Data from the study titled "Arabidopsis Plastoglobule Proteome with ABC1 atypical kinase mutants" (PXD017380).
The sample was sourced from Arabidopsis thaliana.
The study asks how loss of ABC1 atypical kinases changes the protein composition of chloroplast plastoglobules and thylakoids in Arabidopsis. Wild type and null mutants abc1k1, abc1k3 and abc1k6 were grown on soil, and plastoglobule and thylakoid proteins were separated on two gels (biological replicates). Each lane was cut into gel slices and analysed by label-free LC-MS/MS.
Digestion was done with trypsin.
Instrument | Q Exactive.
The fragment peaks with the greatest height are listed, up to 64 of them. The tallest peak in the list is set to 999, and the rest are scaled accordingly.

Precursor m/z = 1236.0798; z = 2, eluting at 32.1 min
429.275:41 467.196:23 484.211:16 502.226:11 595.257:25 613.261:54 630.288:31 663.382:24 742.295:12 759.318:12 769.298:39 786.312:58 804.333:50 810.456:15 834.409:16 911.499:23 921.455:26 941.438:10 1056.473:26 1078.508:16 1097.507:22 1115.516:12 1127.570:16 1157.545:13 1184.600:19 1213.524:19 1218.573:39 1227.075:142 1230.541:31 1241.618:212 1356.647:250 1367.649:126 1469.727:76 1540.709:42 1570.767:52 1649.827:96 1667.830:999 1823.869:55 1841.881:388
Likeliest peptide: GTGTANQC[Propionamide]PTIDGGSETFSFKPGK (confidence 90%)
PTMs: propionamide on C8; Molecular formula: C105H163N29O38S; Monoisotopic mass: 2470.1435 Da; Intensity explained: 88%; Cleavages seen: 13 of 23; Taxon: Arabidopsis thaliana; Observed mass: 2470.145 Da; Order taken from the database: G1-N6, S15-E16, S19-F20, K21-K24
Peak identities: 429.275 = y4, 663.382 = y6, 810.456 = y7, 911.499 = y8, 1127.570 = y10, 1184.600 = y11, 1241.618 = y12, 1356.647 = y13, 1469.727 = y14, 1570.767 = y15, 1667.830 = y16, 834.409 = y16++, 1841.881 = y17, 921.455 = y17++, 502.226 = b6, 630.288 = b7, 804.333 = b8, 1115.516 = b11, 1230.541 = b12, 1649.827 = y16-H2O, 1823.869 = y17-H2O, 484.211 = b6-H2O, 613.261 = b7-NH3, 786.312 = b8-H2O, 1097.507 = b11-H2O, 1213.524 = b12-NH3, 1227.075 = parent-H2O++